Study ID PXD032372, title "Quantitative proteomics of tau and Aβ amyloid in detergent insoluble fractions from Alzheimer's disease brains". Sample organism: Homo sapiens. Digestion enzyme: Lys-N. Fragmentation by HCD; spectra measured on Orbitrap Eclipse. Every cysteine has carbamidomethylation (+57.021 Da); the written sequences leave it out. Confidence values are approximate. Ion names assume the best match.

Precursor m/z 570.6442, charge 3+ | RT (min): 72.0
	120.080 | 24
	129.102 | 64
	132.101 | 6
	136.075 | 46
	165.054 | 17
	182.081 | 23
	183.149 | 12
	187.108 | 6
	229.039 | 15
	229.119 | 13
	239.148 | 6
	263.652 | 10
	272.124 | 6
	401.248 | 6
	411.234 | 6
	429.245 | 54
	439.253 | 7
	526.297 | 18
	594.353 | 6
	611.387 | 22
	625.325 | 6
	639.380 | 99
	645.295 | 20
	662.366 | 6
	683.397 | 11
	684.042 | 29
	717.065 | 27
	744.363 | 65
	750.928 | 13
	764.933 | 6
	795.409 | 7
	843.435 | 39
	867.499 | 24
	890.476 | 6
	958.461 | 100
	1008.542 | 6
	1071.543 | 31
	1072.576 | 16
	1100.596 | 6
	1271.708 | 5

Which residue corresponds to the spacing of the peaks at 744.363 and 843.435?
The peaks are 99.072 apart, matching valine (V) with residue mass 99.068.

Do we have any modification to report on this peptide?
No, there is none to report.

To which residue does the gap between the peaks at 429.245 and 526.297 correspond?
Gap: 97.052 | Match: proline (P) | Residue mass: 97.053

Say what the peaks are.
182.081 → y1 +Y
645.295 → y5
744.363 → y6 +V
843.435 → y7 +V
958.461 → y8 +D
1071.543 → y9 +I
429.245 → b5
526.297 → b6 +P
263.652 → b6++
639.380 → b7 +I
867.499 → b9 +ID
683.397 → b14++
764.933 → b15++ +Y
411.234 → b5-H2O
401.248 → a5
611.387 → a7
229.119 → internal-ID
439.253 → internal-PIID
136.075 → imm Y

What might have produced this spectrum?
KTGAAPIIDVVRSGYY
Conf.: 99%

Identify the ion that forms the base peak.
m/z 958.461 is assigned as y8, that is, the last 8 residues (DVVRSGYY), charge 1+.

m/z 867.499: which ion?
It is b9 at m/z 867.499: the first 9 residues (KTGAAPIID), charge 1+.

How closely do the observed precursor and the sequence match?
The m/z should be 570.6455 in theory, so the error is -2.4 ppm.